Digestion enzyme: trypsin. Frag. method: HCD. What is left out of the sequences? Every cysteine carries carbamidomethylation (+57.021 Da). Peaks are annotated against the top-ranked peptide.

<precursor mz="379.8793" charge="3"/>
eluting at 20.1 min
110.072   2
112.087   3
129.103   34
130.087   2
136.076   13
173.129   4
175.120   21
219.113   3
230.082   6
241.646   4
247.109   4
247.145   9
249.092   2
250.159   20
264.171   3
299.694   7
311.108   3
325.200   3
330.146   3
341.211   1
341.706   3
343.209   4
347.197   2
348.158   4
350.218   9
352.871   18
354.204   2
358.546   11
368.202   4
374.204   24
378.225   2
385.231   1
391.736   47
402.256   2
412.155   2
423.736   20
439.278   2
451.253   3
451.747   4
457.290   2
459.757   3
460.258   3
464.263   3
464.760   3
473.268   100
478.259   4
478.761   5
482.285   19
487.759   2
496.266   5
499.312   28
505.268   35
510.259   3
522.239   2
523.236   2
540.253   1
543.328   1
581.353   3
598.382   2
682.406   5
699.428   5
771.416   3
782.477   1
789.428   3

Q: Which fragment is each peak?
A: y8-CH4SO++ = 473.27 | y7-CH4SO++ = 391.74 | y8++ = 505.27 | y4+ = 499.31 | prec-NH3+++ = 374.20 | y1+ = 175.12 | y7++ = 423.74 | y4++ = 250.16 | y4-NH3+ = 482.29 | immonium Y = 136.08 | prec-CH4SO+++ = 358.55 | y6++ = 350.22 | y5++ = 299.69 | y8-H2O++ = 496.27 | y6+ = 699.43 | y6-NH3+ = 682.41 | y4-NH3++ = 241.65 | M[Oxidation]TV internal = 348.16 | YM[Oxidation] internal = 311.11 | PAR internal = 325.20 | y6-NH3++ = 341.71 | a2+ = 264.17 | immonium R-NH3 = 112.09 | y5-NH3+ = 581.35 | b4-H2O+ = 522.24 | y3+ = 402.26 | y5+ = 598.38 | YM[Oxidation]T internal = 412.16 | M[Oxidation]T internal = 249.09 | b4+ = 540.25 | y3-NH3+ = 385.23 | y6-H2O++ = 341.21

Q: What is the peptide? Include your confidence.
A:
1. KYM[Oxidation]TVPARR (0.99)

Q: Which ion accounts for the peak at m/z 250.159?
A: mz=250.159; ion=y4++; description=the last 4 residues (PARR), charge 2+

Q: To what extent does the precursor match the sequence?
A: We calculate m/z 379.8781, so the error is +3.2 ppm.

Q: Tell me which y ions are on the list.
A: y1, y3, y4, y5, y6, y7 and y8.

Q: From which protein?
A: Inhibitory synaptic factor 2A (INSYN2A, Q6ZSG2), residues 86 to 94.